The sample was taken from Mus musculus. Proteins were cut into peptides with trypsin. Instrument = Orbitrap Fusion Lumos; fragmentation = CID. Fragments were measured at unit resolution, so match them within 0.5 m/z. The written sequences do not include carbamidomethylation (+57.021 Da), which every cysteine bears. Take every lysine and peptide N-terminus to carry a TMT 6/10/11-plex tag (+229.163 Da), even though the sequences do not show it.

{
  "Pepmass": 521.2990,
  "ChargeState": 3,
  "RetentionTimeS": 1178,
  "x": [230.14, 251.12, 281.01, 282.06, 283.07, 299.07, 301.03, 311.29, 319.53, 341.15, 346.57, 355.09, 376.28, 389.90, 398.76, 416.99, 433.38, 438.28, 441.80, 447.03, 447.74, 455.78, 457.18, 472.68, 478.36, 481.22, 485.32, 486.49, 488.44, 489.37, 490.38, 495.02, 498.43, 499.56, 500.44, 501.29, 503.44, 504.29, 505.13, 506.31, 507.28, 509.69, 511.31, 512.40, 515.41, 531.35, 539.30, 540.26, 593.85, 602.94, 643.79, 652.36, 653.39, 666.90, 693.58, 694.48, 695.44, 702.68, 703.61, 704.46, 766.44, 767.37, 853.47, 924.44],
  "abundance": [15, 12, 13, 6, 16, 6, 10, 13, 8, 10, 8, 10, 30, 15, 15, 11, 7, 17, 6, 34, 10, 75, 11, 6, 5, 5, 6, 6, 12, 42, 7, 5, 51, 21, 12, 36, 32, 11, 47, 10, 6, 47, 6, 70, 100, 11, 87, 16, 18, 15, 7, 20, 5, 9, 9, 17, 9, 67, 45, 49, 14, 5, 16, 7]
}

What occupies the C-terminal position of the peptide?
K = lysine.

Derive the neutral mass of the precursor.
1560.875 Da [(m/z − 1.00728) × 3].

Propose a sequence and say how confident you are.
RDHASNIYK
Match confidence: 99%

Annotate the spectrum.
b(2)^2+ (251.12); b(4)^2+ (355.09); y(1) (376.28); b(5)^2+ (398.76); b(6)^2+ (455.78); b(2) (501.29); b(7)-H2O^2+ (503.44); b(7)^2+ (512.40); prec-H2O^3+ (515.41); y(7)^2+ (531.35); y(2) (539.30); y(2) M+1 (540.26); b(8)^2+ (593.85); y(3) (652.36); y(3) M+1 (653.39); y(4) (766.44); y(4) M+1 (767.37); y(5) (853.47); y(6) (924.44)

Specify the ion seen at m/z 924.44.
m/z 924.44 is y(6): the last 6 residues (ASNIYK), charge 1+.

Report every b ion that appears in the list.
b2, b4, b5, b6, b7 and b8.

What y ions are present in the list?
y1, y2, y3, y4, y5, y6 and y7.

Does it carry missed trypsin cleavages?
1 skipped, after R1.